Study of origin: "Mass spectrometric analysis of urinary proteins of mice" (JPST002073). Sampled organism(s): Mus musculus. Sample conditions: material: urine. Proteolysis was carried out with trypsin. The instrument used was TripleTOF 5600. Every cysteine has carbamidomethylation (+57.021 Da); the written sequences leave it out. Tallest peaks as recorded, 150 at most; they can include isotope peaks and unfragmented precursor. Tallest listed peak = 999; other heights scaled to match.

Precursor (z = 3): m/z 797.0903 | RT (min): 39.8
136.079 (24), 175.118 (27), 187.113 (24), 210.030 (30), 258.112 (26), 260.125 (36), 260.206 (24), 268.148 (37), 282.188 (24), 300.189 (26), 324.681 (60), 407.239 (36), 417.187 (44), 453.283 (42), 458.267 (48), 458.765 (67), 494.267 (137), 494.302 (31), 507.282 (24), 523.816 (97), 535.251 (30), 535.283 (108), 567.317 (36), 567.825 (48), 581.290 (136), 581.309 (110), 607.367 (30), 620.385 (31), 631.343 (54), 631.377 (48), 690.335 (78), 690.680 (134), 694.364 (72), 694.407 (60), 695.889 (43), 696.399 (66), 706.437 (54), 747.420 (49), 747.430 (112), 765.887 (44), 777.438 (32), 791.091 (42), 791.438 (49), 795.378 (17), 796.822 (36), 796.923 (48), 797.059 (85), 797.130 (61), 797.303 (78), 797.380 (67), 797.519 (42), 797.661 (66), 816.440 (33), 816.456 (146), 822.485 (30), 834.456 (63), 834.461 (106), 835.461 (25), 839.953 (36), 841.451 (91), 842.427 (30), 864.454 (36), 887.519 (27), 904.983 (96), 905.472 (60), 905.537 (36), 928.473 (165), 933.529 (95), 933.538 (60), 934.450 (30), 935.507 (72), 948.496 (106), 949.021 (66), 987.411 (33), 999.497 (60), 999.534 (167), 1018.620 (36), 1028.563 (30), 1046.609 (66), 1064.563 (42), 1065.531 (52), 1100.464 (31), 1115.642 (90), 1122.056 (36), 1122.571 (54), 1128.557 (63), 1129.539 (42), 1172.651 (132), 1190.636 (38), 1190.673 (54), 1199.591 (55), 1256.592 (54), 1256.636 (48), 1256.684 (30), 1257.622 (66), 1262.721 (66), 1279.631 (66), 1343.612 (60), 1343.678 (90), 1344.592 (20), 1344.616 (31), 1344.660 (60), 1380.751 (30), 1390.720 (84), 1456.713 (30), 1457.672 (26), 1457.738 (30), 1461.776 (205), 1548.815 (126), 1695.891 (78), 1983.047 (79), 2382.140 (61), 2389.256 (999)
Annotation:
ion	m/z
y3	407.24
y4	494.27
y5	581.29
y7	841.45
y8	928.47
y9	999.53
y10	1128.56
y11	1199.59
y12	1256.64
y13	1343.68
y14	1456.71
b5	535.28
b6^2	324.68
b7	747.43
b8	834.46
b9	933.53
b10	1046.61
b10^2	523.82
b11^2	567.32
b12	1190.67
b13^2	631.34
b14	1390.72
b14^2	695.89
b15	1461.78
b16	1548.82
b17	1695.89
b18^2	904.98
b19^2	948.50
b20	1983.05
b21^2	1065.53
b22^2	1122.06
y10-CH4SO	1064.56
b8-H2O	816.44
b9-H2O^2	458.27
b11-H2O	1115.64
b12-H2O	1172.65
a5	507.28
a9	905.54
a10	1018.62
precursor-H2O^3	791.09
precursor	2389.26
b8 iso1	835.46
Proposed peptides: {"RPSGHLVSVLSGAEASFLSSM(+15.99)IK": 0.99}
Modifications: oxidation on M21
Backbone bonds with an ion: 18 of 22
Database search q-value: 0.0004
From protein: Regenerating islet-derived protein 3-gamma (Reg3g, O09049)
Protein's organism: Mus musculus
Measured neutral mass: 2388.249 Da
Order not fixed by the main ion series: R1-H5